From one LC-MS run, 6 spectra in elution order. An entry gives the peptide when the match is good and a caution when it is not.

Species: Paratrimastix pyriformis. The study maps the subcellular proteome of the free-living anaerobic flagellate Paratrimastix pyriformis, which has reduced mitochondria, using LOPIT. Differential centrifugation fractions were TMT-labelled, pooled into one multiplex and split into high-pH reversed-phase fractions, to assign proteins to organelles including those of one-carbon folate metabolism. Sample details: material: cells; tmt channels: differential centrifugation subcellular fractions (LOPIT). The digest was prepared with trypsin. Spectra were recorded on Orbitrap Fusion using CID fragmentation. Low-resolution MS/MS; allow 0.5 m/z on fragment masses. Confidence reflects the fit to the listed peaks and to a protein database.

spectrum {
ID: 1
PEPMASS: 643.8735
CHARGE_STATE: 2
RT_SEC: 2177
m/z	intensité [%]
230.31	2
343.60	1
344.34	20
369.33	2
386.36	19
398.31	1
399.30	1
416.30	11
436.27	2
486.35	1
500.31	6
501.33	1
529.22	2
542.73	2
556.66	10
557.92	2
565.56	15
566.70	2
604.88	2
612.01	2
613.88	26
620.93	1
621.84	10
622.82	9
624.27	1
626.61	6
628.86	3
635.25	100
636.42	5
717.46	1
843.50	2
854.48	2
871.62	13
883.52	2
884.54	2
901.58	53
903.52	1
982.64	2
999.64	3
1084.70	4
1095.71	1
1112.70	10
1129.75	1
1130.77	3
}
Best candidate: [TMT6plex]-RPSATEQLR [highly likely, 85%]; alternatively other [less likely, 15%]
What each peak is: 386.36 b1; 416.30 y3; 436.27 b6++; 500.31 b7++; 635.25 precursor-H2O++; 854.48 b6-NH3; 871.62 b6; 901.58 y8; 999.64 b7; 1084.70 a8; 1112.70 b8

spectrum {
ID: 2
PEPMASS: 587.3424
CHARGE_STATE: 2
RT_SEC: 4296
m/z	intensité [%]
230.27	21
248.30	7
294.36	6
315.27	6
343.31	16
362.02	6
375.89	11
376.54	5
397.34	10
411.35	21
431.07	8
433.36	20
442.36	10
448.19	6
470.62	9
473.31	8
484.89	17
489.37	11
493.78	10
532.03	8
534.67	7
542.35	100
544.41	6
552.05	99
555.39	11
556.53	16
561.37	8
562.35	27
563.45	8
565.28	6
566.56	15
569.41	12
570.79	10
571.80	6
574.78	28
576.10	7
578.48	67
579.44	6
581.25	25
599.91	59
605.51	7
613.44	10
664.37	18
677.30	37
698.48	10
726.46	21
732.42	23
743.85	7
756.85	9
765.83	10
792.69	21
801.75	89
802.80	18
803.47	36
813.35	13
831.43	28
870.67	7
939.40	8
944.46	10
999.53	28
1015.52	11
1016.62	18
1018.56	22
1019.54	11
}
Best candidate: [TMT6plex]-LVNGLSGER [highly likely, 95%]
What each peak is: 315.27 a1; 343.31 b1; 442.36 b2; 448.19 y4; 544.41 y5-NH3; 556.53 b3; 561.37 y5; 578.48 precursor-H2O++; 613.44 b4; 698.48 a5; 726.46 b5; 732.42 y7; 831.43 y8; 870.67 b7; 999.53 b8

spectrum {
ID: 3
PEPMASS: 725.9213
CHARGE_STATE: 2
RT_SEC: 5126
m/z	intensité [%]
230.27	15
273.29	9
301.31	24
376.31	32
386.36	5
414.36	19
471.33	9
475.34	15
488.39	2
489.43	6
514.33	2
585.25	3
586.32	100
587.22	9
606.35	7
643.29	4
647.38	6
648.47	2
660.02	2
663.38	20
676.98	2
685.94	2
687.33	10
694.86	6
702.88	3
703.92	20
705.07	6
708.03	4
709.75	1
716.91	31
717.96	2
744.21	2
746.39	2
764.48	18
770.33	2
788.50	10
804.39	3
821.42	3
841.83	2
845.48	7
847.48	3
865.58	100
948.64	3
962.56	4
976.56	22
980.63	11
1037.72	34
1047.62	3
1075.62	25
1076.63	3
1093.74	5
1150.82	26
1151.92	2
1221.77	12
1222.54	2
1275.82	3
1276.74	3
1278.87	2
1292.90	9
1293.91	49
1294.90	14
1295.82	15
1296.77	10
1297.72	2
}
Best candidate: [TMT6plex]-AALTM[Oxidation]NDLK[TMT6plex] [about even, 45%]; alternatively other [about even, 55%]
What each peak is: 273.29 a1; 301.31 b1; 376.31 y1; 471.33 y2-H2O; 489.43 y2; 586.32 b4; 587.22 b4 isotope; 716.91 precursor-H2O++; 865.58 y5; 948.64 y6-H2O; 962.56 b7; 1047.62 a8; 1075.62 b8; 1076.63 b8 isotope; 1150.82 y8; 1151.92 y8 isotope

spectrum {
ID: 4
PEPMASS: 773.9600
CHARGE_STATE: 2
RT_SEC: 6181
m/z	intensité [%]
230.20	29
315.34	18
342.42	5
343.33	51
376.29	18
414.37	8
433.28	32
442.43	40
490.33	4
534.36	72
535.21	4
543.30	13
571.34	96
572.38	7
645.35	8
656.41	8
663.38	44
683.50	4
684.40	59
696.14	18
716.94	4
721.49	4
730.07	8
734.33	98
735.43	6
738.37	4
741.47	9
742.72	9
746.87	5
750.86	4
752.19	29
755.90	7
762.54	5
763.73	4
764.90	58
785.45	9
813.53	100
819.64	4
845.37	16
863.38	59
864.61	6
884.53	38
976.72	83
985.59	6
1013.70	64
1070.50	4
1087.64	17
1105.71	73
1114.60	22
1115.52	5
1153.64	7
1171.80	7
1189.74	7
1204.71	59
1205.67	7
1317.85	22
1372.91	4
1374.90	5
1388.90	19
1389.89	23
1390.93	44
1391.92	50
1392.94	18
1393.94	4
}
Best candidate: unknown

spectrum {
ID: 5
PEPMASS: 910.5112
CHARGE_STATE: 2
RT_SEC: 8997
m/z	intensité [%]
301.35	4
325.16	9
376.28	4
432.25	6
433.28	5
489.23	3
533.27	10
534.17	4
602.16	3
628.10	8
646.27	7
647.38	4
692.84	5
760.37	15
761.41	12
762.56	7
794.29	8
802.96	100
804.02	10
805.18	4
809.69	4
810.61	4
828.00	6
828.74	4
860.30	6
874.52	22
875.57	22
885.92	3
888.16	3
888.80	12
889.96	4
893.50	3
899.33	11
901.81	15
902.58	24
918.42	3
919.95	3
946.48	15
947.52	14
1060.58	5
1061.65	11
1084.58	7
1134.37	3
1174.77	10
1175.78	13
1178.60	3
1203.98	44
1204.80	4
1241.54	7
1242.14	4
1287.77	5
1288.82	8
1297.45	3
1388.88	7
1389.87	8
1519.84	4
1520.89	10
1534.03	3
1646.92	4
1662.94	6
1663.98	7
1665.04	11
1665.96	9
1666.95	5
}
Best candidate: [TMT6plex]-AMTLNWPQTFLLR [more likely than not, 80%]; alternatively other [less likely, 20%]
What each peak is: 432.25 b2; 533.27 b3; 534.17 b3 isotope; 646.27 b4; 760.37 b5; 874.52 y7; 901.81 precursor-H2O++; 918.42 a6; 946.48 b6; 1060.58 y8; 1174.77 y9; 1287.77 y10; 1388.88 y11; 1519.84 y12

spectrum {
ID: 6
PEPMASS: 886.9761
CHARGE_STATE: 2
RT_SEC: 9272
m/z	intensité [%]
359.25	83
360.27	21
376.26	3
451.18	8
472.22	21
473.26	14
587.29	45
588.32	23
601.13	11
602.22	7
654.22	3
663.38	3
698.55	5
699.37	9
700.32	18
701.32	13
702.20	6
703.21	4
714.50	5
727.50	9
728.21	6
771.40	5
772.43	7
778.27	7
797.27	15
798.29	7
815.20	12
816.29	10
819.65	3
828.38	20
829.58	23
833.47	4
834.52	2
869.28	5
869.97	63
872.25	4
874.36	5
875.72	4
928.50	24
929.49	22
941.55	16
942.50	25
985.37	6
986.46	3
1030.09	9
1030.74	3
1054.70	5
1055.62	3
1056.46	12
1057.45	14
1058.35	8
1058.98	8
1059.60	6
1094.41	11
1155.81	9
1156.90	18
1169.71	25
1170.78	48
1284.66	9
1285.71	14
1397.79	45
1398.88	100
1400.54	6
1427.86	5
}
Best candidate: [TMT6plex]-EEENPAVGDNLK[TMT6plex] [about even, 60%]; alternatively other [about even, 40%]
What each peak is: 359.25 b1; 360.27 b1 isotope; 376.26 y1; 714.50 b4-NH3; 828.38 b5; 928.50 y7-NH3; 1156.90 y9; 1170.78 b9; 1284.66 b10; 1285.71 y10; 1397.79 b11